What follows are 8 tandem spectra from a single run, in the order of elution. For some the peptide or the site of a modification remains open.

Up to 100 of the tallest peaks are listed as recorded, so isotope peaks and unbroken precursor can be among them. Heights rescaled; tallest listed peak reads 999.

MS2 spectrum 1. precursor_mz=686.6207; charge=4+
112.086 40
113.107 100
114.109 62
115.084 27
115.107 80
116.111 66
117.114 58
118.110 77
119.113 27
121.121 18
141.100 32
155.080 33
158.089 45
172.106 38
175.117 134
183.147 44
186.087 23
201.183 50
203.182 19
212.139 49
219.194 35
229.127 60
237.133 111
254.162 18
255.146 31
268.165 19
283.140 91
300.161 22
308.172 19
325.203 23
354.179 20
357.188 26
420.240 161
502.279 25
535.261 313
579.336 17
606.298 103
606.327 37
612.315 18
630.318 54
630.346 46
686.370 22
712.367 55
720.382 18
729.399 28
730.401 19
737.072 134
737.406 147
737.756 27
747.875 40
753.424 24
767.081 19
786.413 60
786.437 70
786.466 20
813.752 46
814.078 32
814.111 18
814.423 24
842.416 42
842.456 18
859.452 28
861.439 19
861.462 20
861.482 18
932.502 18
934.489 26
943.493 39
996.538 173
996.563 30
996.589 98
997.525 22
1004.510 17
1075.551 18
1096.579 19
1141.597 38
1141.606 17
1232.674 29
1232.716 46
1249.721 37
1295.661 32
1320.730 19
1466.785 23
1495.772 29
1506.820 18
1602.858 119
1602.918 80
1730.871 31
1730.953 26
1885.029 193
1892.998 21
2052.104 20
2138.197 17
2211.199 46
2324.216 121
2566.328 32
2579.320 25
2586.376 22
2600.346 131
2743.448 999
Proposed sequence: [iTRAQ8plex]-DDAPRPGQPGQAPRPIGVGAGAGAAR
How sure: 99%
PTMs: an iTRAQ 8-plex tag on the N-terminus
Elemental formula: C109[13C]7H191N40[15N]O36
Monoisotopic mass: 2742.4581 Da
Matched intensity: 67%
Backbone bonds with an ion: 16 of 25
Assignments:
2743.448,parent
535.261,b2
1885.029,y21
420.240,b1
737.406,y24+++ isotope
737.072,y24+++
175.117,y1
2324.216,y25
1602.858,y18
606.298,b3
113.107,reporter ion
283.140,int PGQ
115.107,reporter ion
118.110,reporter ion
116.111,reporter ion
114.109,reporter ion
229.127,y2-NH3
786.413,y10
117.114,reporter ion
712.367,b11++
158.089,y1-NH3
842.416,b5-NH3
747.875,b12++
112.086,imm(R-NH3)
1141.597,b8
1249.721,y14
1295.661,b10
1730.871,b14-NH3
996.563,y12
1232.674,y14-NH3
729.399,y9
859.452,b5
119.113,reporter ion
934.489,y21-NH3++
357.188,y4-NH3
1730.953,y19
502.279,y6
753.424,y17++
186.087,int GAG
300.161,y3-NH3
354.179,int PGQA
1096.579,y24-NH3++
1320.730,y15
767.081,b21+++
268.165,int PIG
730.401,y9 isotope
121.121,reporter ion
2138.197,y23

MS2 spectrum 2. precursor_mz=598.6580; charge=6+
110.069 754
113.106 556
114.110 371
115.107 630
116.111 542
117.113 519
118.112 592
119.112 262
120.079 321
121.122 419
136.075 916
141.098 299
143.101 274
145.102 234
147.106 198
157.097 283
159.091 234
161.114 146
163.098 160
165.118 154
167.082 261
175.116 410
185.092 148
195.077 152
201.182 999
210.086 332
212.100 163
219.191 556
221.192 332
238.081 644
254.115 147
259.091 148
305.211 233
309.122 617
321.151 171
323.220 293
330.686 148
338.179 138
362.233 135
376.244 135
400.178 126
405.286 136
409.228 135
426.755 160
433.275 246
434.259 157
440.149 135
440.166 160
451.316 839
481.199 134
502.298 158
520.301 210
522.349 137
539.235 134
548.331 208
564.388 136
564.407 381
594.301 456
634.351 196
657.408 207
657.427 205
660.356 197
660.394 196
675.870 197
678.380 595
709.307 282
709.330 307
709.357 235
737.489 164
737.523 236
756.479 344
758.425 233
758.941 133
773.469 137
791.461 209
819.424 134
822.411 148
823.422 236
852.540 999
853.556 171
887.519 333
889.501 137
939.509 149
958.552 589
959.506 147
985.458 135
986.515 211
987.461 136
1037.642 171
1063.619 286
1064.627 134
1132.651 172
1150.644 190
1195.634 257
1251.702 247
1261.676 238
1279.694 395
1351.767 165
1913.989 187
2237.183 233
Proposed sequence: [iTRAQ8plex]-K[iTRAQ8plex]DPNSEAPSSSTYVPRDEIFGHLK[iTRAQ8plex]
How sure: 90%
PTMs: an iTRAQ 8-plex tag on the N-terminus, an iTRAQ 8-plex tag on K1 and an iTRAQ 8-plex tag on K24
Elemental formula: C138[13C]21H252N41[15N]3O49
Monoisotopic mass: 3585.9195 Da
Matched intensity: 37%
Backbone bonds with an ion: 10 of 23
Assignments:
852.540,b2
136.075,imm(Y)
451.316,y1
110.069,imm(H)
115.107,reporter ion
118.112,reporter ion
113.106,reporter ion
116.111,reporter ion
117.113,reporter ion
121.122,reporter ion
1279.694,b6
564.407,y2
114.110,reporter ion
1063.619,b4
119.112,reporter ion
1261.676,b6-H2O
737.523,b1
758.425,y10++
305.211,intact tag
2237.183,y17
675.870,b7++
1150.644,b5
1132.651,b5-H2O
889.501,y12++
1064.627,b4 isotope

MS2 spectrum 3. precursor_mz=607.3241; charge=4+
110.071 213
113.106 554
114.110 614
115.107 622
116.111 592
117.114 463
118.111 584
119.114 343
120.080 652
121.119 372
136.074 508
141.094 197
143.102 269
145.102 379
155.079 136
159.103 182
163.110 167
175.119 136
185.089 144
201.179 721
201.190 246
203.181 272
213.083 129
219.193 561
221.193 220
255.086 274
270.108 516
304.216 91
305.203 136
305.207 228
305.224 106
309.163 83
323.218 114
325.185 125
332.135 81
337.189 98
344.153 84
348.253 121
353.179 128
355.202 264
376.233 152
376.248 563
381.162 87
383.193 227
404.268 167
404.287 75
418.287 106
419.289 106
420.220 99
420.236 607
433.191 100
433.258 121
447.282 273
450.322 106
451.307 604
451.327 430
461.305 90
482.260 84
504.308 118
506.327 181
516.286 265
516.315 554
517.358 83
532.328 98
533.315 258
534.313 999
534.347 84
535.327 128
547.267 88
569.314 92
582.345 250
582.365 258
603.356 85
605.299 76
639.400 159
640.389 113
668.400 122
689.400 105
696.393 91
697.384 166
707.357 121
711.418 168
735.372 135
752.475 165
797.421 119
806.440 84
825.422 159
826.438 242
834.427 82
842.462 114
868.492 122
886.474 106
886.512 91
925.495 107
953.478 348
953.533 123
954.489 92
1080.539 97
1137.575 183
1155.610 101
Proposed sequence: [iTRAQ8plex]-AASPPGTPDGLVSNFEMK[iTRAQ8plex]
How sure: 90%
PTMs: an iTRAQ 8-plex tag on the N-terminus and an iTRAQ 8-plex tag on K18
Elemental formula: C93[13C]14H172N26[15N]2O33S
Monoisotopic mass: 2425.2773 Da
Matched intensity: 37%
Backbone bonds with an ion: 7 of 17
Assignments:
534.313,b3
115.107,reporter ion
114.110,reporter ion
451.307,y1
116.111,reporter ion
118.111,reporter ion
376.248,b1
113.106,reporter ion
516.315,b3-H2O
117.114,reporter ion
121.119,reporter ion
119.114,reporter ion
447.282,b2
582.365,y2
1137.575,b10-H2O
506.327,a3
868.492,b7-H2O
348.253,a1
419.289,a2
886.474,b7
1155.610,b10
1080.539,b9-H2O

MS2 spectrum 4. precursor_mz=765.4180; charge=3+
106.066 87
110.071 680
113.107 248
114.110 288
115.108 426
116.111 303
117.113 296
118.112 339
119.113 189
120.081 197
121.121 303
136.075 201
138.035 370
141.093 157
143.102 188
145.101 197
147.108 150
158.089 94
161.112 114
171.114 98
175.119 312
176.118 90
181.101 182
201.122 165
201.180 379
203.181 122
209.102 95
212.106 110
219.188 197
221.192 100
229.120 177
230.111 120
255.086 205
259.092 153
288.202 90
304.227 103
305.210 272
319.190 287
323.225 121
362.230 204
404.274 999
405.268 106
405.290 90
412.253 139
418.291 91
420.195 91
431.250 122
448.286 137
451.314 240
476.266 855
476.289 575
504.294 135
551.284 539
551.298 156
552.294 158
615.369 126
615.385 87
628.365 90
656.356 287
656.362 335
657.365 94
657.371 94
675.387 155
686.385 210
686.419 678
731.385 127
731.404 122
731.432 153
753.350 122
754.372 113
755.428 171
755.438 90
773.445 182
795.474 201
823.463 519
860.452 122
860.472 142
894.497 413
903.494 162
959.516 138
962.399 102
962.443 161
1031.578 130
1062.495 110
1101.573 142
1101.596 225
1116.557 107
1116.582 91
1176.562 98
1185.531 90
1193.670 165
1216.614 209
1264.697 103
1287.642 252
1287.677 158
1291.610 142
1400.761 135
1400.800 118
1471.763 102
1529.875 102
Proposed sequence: [iTRAQ8plex]-VPNAHAIADAAVESEINLR
How sure: 99%
PTMs: an iTRAQ 8-plex tag on the N-terminus
Elemental formula: C92[13C]7H164N29[15N]O32
Monoisotopic mass: 2293.2333 Da
Matched intensity: 43%
Backbone bonds with an ion: 14 of 18
Assignments:
404.274,b1
110.071,imm(H)
686.419,b4
823.463,b5
115.108,reporter ion
894.497,b6
118.112,reporter ion
175.119,y1
116.111,reporter ion
121.121,reporter ion
117.113,reporter ion
114.110,reporter ion
305.210,intact tag
1287.642,y12
113.107,reporter ion
1101.596,y10
1216.614,y11
795.474,a5
119.113,reporter ion
1193.670,b9
551.298,y10++
959.516,y8
1400.761,y13
504.294,b7++
615.369,b3
860.452,y7
731.404,y6
1264.697,b10
1471.763,y14
158.089,y1-NH3
420.195,int PNAH
288.202,y2

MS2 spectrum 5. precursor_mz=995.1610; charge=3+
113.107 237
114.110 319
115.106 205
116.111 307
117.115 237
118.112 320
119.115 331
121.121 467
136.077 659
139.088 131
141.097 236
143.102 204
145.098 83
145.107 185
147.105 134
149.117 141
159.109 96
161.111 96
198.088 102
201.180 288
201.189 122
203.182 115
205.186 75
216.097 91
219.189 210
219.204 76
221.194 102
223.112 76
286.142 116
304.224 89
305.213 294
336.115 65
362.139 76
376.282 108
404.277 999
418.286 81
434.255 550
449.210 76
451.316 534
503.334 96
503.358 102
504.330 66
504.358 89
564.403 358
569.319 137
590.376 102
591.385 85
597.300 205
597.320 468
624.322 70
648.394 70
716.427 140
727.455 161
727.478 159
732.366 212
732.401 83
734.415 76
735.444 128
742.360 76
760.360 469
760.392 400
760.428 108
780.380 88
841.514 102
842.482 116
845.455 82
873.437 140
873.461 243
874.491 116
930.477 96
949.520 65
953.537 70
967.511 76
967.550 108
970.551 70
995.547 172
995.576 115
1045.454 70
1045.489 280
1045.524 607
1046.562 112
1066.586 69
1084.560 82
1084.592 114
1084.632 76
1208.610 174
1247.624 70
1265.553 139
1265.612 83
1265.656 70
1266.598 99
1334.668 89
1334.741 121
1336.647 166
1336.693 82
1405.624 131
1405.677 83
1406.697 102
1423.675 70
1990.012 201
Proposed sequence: [iTRAQ8plex]-EYYLGDYGASVQSYNQNYLK[iTRAQ8plex]
How sure: 99%
PTMs: an iTRAQ 8-plex tag on the N-terminus and an iTRAQ 8-plex tag on K20
Elemental formula: C122[13C]14H199N31[15N]2O42
Monoisotopic mass: 2982.4861 Da
Matched intensity: 47%
Backbone bonds with an ion: 13 of 19
Assignments:
136.077,imm(Y)
1045.524,b6
434.255,b1
451.316,y1
597.320,b2
121.121,reporter ion
760.392,b3
564.403,y2
119.115,reporter ion
118.112,reporter ion
114.110,reporter ion
116.111,reporter ion
305.213,intact tag
873.461,b4
113.107,reporter ion
117.115,reporter ion
115.106,reporter ion
1336.647,b9
727.455,y3
569.319,a2
286.142,int LGD
841.514,y4
198.088,int GAS-H2O
1266.598,y19-H2O++
930.477,b5
216.097,int GAS
732.401,a3
1265.612,b8
1405.677,b10-H2O
742.360,b3-H2O
1423.675,b10
1066.586,y6-NH3

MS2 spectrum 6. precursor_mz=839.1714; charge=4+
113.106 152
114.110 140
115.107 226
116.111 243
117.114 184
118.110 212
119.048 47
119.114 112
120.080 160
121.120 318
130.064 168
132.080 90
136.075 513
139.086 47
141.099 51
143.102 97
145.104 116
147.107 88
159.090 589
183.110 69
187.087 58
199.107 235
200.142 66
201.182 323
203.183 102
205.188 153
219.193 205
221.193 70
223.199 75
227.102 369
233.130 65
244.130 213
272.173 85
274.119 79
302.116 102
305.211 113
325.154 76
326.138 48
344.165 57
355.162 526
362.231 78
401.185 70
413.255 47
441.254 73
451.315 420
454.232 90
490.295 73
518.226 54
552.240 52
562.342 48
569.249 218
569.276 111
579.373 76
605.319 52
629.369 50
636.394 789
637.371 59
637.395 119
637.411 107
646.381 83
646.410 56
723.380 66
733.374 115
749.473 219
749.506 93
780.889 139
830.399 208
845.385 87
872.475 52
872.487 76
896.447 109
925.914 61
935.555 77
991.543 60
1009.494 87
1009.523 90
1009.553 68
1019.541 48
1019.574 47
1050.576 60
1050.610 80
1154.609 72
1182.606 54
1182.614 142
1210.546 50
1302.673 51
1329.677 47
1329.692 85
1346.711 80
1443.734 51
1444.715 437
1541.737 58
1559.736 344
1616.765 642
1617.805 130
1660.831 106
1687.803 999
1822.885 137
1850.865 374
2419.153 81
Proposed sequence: [iTRAQ8plex]-GQRPEFYFDDGAYPEQVDWIGQK[iTRAQ8plex]
How sure: 99%
PTMs: an iTRAQ 8-plex tag on the N-terminus and an iTRAQ 8-plex tag on K23
Elemental formula: C140[13C]14H221N37[15N]2O45
Monoisotopic mass: 3352.6614 Da
Matched intensity: 62%
Backbone bonds with an ion: 18 of 22
Assignments:
1687.803,b12
636.394,y3
1616.765,b11
159.090,imm(W)
355.162,int PEQ
136.075,imm(Y)
1444.715,b9
451.315,y1
1850.865,b13
227.102,int PE
1559.736,b10
121.120,reporter ion
116.111,reporter ion
199.107,int PE-CO
115.107,reporter ion
749.473,y4
118.110,reporter ion
117.114,reporter ion
113.106,reporter ion
1182.614,b7
114.110,reporter ion
637.395,y3 isotope
305.211,intact tag
119.114,reporter ion
1329.692,b8
646.381,b3
2419.153,b18
362.231,b1
935.555,y5
579.373,y2
872.487,b5
490.295,b2
925.914,b13++
1050.576,y6
1541.737,b10-H2O
518.226,int YPEQ
629.369,b3-NH3
562.342,y2-NH3
1019.574,b6

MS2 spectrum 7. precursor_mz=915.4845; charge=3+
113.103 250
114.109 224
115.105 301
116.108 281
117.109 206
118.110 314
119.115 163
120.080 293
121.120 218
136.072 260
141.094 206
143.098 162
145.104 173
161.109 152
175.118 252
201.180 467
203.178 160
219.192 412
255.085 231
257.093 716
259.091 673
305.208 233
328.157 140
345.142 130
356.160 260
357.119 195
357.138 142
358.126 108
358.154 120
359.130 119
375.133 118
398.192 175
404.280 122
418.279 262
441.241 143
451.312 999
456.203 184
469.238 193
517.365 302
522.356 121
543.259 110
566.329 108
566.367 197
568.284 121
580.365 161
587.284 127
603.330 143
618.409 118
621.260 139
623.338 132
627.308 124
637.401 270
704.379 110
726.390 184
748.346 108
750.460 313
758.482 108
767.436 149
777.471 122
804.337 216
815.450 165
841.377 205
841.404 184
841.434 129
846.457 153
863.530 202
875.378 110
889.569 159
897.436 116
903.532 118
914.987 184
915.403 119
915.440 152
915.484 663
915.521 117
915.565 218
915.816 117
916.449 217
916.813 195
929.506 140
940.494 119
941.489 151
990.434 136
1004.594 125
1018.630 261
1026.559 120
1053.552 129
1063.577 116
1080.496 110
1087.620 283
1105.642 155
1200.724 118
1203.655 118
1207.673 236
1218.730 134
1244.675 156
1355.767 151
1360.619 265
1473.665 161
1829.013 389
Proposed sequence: [iTRAQ8plex]-IVTGTLESLSEQELVDC[Carbamidomethyl]DK[iTRAQ8plex]
How sure: 98%
PTMs: an iTRAQ 8-plex tag on the N-terminus, carbamidomethylation on C17 and an iTRAQ 8-plex tag on K19
Elemental formula: C103[13C]14H198N28[15N]2O42S
Monoisotopic mass: 2743.4411 Da
Matched intensity: 28%
Backbone bonds with an ion: 9 of 18
Assignments:
451.312,y1
915.484,parent+++
118.110,reporter ion
517.365,b2
115.105,reporter ion
1087.620,b8-H2O
116.108,reporter ion
113.103,reporter ion
114.109,reporter ion
121.120,reporter ion
117.109,reporter ion
841.404,y4
726.390,y3
119.115,reporter ion
889.569,b6
1105.642,b8
1218.730,b9
1053.552,y6
618.409,b3
1200.724,b9-H2O
915.816,parent+++ isotope
758.482,b5-H2O

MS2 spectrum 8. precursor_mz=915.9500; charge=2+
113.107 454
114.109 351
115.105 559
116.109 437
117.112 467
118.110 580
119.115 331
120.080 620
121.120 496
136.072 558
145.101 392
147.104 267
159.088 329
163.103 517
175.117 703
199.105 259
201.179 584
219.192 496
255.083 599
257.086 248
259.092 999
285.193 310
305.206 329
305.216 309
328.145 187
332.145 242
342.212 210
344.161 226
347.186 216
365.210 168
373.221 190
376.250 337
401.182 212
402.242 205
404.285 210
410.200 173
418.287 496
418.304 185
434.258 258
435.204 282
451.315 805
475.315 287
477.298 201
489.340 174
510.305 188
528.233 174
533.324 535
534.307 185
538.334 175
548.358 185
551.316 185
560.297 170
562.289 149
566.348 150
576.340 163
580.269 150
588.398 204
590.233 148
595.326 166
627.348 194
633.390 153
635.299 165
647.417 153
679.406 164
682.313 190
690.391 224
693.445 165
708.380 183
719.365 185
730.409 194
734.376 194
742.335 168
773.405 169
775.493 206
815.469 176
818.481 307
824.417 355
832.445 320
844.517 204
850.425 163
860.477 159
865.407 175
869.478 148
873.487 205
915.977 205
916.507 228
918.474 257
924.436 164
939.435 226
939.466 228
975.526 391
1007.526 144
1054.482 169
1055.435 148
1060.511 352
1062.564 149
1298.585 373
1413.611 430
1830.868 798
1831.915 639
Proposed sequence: [iTRAQ8plex]-LDLMDDFLEMER
How sure: 45%
Also possible: [iTRAQ8plex]-IDLMDDFLEMER 45%
The sequence fits with Ile and with Leu.
Assignments (first sequence):
175.117,y1
118.110,reporter ion
115.105,reporter ion
533.324,b2
121.120,reporter ion
117.112,reporter ion
113.107,reporter ion
116.109,reporter ion
1413.611,y11
1298.585,y10
824.417,y6
114.109,reporter ion
119.115,reporter ion
305.216,intact tag
435.204,y3
939.435,y7
418.304,b1
1007.526,b6

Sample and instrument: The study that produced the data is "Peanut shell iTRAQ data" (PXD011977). organism=Arachis hypogaea. Sample conditions: run type: fraction series; material: shell; extract: high-pH reversed-phase peptide fraction; itraq channels: mixed treatment conditions. The proteins were cleaved with trypsin. Tandem mass spectra were obtained on TripleTOF 5600.